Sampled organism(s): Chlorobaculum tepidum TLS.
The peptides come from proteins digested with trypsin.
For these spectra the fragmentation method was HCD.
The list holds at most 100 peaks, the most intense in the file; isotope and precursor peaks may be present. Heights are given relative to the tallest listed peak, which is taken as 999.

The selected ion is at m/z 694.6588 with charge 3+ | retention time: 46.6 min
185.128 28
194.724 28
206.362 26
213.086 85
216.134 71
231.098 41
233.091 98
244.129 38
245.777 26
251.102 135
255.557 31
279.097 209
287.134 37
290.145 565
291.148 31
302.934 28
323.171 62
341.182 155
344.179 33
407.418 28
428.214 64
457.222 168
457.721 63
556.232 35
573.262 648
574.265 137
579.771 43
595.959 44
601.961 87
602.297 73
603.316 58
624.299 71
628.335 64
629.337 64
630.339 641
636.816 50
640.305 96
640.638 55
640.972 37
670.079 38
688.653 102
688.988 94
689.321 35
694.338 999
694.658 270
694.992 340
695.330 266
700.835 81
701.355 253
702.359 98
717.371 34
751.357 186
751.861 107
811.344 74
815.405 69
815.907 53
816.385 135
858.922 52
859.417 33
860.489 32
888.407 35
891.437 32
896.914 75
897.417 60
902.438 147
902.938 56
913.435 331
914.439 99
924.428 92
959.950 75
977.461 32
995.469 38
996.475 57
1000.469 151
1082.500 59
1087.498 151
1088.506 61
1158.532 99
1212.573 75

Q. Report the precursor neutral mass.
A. The m/z less the proton mass (1.00728), all multiplied by 3, is 2080.955 Da.

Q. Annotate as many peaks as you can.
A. int(LA) (185.128), int(PD) (213.086), int(SK) (216.134), int(TE) (231.098), int(DK) (244.129), a2 (251.102), b2 (279.097), y5^2+ (287.134), y2 (290.145), y2 M+1 (291.148), int(PDK) (341.182), int(TEL) (344.179), int(SPDK) (428.214), y8^2+ (457.222), y8^2+ M+1 (457.721), y5-17 (556.232), y5 (573.262), y5 M+1 (574.265), y11^2+ (579.771), y17^3+ (601.961), y17^3+ M+1 (602.297), int(PDKPAD) (624.299), y18^3+ (640.305), y18^3+ M+1 (640.638), y18^3+ M+2 (640.972), prec-18^3+ (688.653), prec-18^3+ M+1 (688.988), prec-18^3+ M+2 (689.321), prec^3+ (694.658), prec^3+ M+1 (694.992), prec^3+ M+2 (695.330), y13^2+ (700.835), y6 (701.355), y6 M+1 (702.359), y14^2+ (751.357), y14^2+ M+1 (751.861), b7 (811.344), y15^2+ (815.405), y15^2+ M+1 (815.907), y7 (816.385), y16^2+ (858.922), y16^2+ M+1 (859.417), b17-17^2+ (888.407), b17^2+ (896.914), b17^2+ M+1 (897.417), y17^2+ (902.438), y17^2+ M+1 (902.938), y8 (913.435), y8 M+1 (914.439), b8 (924.428), y18^2+ (959.950), b9-18 (977.461), b9 (995.469), y9 (1000.469), b10 (1082.500), y10 (1087.498), y10 M+1 (1088.506), y11 (1158.532)

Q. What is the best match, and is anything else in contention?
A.
1) YDSSKTELASSPDKPADDR (99%)